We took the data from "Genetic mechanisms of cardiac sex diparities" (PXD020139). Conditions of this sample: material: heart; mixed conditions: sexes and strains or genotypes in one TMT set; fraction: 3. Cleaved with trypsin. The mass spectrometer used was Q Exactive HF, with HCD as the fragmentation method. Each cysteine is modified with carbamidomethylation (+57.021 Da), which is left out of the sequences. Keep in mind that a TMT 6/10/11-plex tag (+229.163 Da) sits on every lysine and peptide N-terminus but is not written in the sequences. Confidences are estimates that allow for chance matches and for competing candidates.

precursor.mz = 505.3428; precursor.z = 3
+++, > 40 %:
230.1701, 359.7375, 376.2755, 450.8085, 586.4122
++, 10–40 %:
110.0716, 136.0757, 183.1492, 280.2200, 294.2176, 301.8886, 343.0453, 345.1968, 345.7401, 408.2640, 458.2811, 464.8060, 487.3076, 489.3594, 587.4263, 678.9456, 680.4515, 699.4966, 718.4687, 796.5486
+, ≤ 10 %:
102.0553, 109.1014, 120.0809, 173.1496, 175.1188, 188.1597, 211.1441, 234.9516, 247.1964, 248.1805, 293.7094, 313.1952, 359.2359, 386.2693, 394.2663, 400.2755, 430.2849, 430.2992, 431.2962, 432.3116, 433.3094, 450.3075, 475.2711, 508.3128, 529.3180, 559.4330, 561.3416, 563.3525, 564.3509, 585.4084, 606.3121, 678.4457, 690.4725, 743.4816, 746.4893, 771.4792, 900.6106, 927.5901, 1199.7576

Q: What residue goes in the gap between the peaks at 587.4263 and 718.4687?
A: Spacing 131.0424 -> methionine (M), residue mass 131.0405.

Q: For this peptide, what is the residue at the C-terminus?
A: The residue is lysine (K).

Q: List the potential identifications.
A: KMPLPLK (confidence 99%)

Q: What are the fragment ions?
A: 376.2755 (y1), 489.3594 (y2), 586.4122 (y3), 293.7094 (y3++), 699.4966 (y4), 796.5486 (y5), 927.5901 (y6), 587.4263 (b1), 294.2176 (b1++), 718.4687 (b2), 359.7375 (b2++), 408.2640 (b3++), 464.8060 (b4++), 559.4330 (a1), 690.4725 (a2), 183.1492 (PL-CO internal), 211.1441 (PL internal), 230.1701 (tag ion)

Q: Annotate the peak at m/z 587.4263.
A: Identity of m/z 587.4263: b1 - the first residue (K), charge 1+.

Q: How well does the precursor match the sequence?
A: The calculated m/z is 505.3418, so the error is +2.1 ppm.